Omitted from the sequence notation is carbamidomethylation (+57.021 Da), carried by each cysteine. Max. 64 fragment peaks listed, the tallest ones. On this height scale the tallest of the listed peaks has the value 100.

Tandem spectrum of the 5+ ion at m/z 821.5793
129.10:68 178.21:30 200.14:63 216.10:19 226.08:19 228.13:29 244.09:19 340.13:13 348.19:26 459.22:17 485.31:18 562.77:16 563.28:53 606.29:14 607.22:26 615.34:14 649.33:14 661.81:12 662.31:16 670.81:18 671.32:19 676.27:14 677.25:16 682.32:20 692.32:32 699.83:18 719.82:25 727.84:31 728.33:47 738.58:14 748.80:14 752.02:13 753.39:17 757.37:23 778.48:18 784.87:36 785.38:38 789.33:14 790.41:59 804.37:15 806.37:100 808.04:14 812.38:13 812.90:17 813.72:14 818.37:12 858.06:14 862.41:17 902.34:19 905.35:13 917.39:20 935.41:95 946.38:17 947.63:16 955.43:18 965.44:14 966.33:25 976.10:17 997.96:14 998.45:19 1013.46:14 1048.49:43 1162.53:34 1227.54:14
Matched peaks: -
ID: no confident match

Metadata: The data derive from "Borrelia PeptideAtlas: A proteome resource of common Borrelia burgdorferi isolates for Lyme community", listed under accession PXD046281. The material is from Borreliella burgdorferi. Sample conditions: run type: fraction series; strain: B31-5A4; extract: total proteome, high pH reversed-phase fractionation; fraction: fraction 8.